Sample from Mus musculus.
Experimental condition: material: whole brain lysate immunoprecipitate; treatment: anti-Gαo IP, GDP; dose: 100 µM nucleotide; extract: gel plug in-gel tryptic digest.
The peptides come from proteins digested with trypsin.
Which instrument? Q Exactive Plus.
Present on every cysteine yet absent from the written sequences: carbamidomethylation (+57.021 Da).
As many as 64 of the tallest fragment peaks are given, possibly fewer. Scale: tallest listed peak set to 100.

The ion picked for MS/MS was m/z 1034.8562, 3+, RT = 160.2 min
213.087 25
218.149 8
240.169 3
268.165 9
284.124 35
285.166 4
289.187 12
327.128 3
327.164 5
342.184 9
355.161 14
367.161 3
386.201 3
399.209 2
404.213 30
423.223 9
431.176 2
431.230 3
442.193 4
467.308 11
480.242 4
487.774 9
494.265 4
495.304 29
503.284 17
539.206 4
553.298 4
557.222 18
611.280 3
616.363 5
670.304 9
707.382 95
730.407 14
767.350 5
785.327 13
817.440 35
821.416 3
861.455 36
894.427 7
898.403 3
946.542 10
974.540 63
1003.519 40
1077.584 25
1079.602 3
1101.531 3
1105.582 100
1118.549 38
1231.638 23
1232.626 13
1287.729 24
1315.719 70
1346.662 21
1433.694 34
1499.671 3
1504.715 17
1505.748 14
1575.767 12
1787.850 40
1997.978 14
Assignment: RQPIPDPGLMPLPDAASDLDWSNLVDAAK
Confidence: 99%
Could also be: none found
Modified residues: none; Calculated monoisotopic mass: 3101.5492 Da; Error: -0.8 ppm; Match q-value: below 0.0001; From protein: Signal-induced proliferation-associated 1-like protein 1 (Sipa1l1, Q8C0T5); Observed mass: 3101.547 Da; Stretches of unproven order: R1-Q2, P3-I4, P5-D6, P7-G8, P11-L12, P13-D14, A28-K29
Interpreted peaks:
1105.582	b(10)
707.382	b(6)
1315.719	b(12)
974.540	b(9)
1003.519	y(9)
1787.850	y(17)
1118.549	y(10)
861.455	b(8)
284.124	internal PDA
817.440	y(8)
1433.694	y(13)
404.213	y(4)
495.304	b(4)
1077.584	a(10)
213.087	internal PD
1287.729	a(12)
1231.638	y(11)
1346.662	y(12)
557.222	internal PDAASD
1504.715	y(14)
503.284	y(5)
355.161	internal PDAA
1997.978	y(19)
730.407	y(7)
289.187	y(3)
1575.767	y(15)
467.308	a(4)
946.542	a(9)
342.184	internal LMP
268.165	internal PGL
487.774	b(9)++
423.223	internal PIPD
218.149	y(2)
894.427	y(17)++
616.363	y(6)
480.242	internal PDPGL
553.298	b(10)++
285.166	b(2)
442.193	internal PDAAS
367.161	internal PDPG
1101.531	y(10)-NH3
431.230	b(8)++
386.201	y(4)-H2O
431.176	internal SDLD